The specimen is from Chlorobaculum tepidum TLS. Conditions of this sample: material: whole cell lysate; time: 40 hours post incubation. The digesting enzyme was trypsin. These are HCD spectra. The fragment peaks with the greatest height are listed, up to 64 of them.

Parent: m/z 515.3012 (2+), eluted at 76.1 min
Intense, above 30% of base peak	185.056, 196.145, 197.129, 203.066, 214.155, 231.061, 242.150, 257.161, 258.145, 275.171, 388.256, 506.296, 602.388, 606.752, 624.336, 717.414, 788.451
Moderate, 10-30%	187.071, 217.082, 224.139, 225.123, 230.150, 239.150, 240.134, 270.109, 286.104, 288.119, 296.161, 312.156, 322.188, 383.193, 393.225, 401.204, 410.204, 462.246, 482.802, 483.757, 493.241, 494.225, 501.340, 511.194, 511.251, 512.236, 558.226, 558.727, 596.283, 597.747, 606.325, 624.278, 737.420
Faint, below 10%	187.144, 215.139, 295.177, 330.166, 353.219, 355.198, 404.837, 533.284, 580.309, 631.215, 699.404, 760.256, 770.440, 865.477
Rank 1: QIADTIIQK
P(correct): 99%
Lower-ranked matches: none
Modified residues: none | Formula: C45H80N12O15 | Mass error: +1.2 ppm | Explained intensity: 62% | Bond coverage: 6 of 8 | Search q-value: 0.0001 | Neutral mass: 1028.588 Da
Peak assignments: int AD (187.071); int TI-CO (187.144); int TI-H2O (197.129); a2+ (214.155); int TI (215.139); int DT (217.082); b2-H2O+ (224.139); b2-NH3+ (225.123); b2+ (242.150); y2-H2O+ (257.161); y2-NH3+ (258.145); int ADT-H2O (270.109); y2+ (275.171); int ADT (288.119); b3-H2O+ (295.177); b3-NH3+ (296.161); int DTI-H2O (312.156); int DTI (330.166); y3+ (388.256); int IADT (401.204); b4-H2O+ (410.204); y4+ (501.340); prec-H2O++ (506.296); b5-H2O+ (511.251); b5-NH3+ (512.236); y5+ (602.388); b6-H2O+ (624.336); y6-H2O+ (699.404); y6+ (717.414); b7-H2O+ (737.420); y7-H2O+ (770.440); y7+ (788.451); b8-H2O+ (865.477)